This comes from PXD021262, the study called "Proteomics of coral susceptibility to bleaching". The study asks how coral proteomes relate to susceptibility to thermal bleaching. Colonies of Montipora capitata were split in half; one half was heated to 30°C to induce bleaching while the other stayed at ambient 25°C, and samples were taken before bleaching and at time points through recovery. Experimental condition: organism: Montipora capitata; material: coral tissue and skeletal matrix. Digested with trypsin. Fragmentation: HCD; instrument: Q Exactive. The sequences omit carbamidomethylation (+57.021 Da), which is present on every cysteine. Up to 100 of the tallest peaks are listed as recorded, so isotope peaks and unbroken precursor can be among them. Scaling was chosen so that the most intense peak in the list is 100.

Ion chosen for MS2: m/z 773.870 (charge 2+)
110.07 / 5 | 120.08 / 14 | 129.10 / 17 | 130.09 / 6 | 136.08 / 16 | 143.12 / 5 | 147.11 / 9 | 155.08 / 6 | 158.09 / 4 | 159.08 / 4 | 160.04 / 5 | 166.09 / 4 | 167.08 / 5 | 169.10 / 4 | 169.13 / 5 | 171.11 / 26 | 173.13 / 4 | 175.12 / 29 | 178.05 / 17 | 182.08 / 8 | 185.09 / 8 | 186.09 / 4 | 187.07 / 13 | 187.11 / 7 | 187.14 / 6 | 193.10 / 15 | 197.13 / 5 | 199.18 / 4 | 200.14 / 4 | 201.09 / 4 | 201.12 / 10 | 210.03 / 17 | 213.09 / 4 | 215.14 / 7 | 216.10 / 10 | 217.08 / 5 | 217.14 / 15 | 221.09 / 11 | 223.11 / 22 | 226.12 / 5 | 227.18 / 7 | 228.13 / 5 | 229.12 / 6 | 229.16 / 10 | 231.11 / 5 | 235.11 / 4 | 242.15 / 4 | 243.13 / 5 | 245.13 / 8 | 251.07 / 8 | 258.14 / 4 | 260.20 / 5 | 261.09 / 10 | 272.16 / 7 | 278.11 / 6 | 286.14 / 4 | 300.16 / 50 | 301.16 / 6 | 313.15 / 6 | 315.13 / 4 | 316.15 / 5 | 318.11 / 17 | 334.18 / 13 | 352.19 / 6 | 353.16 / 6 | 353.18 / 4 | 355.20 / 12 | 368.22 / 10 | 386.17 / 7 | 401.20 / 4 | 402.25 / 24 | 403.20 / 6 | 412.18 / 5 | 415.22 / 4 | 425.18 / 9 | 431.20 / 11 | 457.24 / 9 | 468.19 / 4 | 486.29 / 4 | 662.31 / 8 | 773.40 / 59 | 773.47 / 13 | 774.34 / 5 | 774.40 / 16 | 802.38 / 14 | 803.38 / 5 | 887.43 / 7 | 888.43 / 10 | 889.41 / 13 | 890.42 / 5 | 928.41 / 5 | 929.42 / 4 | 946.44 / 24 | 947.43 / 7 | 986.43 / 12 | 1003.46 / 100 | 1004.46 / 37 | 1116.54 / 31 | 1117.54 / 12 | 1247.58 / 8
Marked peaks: 175.12 is y1 +R | 402.25 is y3 +NL | 889.41 is y8 | 946.44 is y9 +G | 1003.46 is y10 +G | 1116.54 is y11 +L | 1247.58 is y12 +M | 171.11 is b2 +LG | 300.16 is b3 +E | 431.20 is b4 +M | 802.38 is b9 | 158.09 is y1-NH3 | 986.43 is y10-NH3 | 143.12 is a2 | 272.16 is a3 | 403.20 is a4 | 228.13 is internal LGG | 318.11 is internal GEM | 301.16 is b3 isotope | 803.38 is b9 isotope | 890.42 is y8 isotope | 947.43 is y9 isotope | 1004.46 is y10 isotope | 1117.54 is y11 isotope
ID: LGEMLGGSGNNDNLR, probability 99%
PTMs: none
Intensity explained: 42%
Precursor neutral mass: 1545.725 Da